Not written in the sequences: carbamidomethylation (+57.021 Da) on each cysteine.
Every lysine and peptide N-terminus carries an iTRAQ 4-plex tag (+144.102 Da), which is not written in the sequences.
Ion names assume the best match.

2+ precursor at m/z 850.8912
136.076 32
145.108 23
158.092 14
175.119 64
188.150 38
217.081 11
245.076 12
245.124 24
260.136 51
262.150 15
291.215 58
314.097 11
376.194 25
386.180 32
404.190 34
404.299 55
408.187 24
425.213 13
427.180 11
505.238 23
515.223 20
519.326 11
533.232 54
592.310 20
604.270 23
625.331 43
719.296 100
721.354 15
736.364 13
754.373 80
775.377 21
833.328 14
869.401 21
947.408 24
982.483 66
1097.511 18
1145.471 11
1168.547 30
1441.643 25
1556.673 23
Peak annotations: 175.119: y1, 262.150: y2, 425.213: y3, 625.331: y5, 754.373: y6, 869.401: y7, 982.483: y8, 1097.511: y9, 1168.547: y10, 1441.643: y13, 260.136: b1, 404.190: b3, 533.232: b4, 604.270: b5, 719.296: b6, 947.408: b8, 158.092: y1-NH3, 245.124: y2-NH3, 408.187: y3-NH3, 736.364: y6-H2O, 386.180: b3-H2O, 515.223: b4-H2O, 1145.471: b10-H2O, 376.194: a3, 505.238: a4, 217.081: int SE, 245.076: int DE, 136.076: immonium Y, 145.108: intact tag
Assignment: N[+0.9840]GSEADIDESLYSR (very strong)
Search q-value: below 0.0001
Species: Mus musculus
Residues whose order the peaks leave open: G2-S3, S10-L11

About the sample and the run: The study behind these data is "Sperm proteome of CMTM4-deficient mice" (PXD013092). Organism of origin: Mus musculus. Recorded for this sample: material: sperm; itraq mix: Cmtm4 knockout and wild type. Proteins were digested with trypsin. MS/MS acquired on Q Exactive.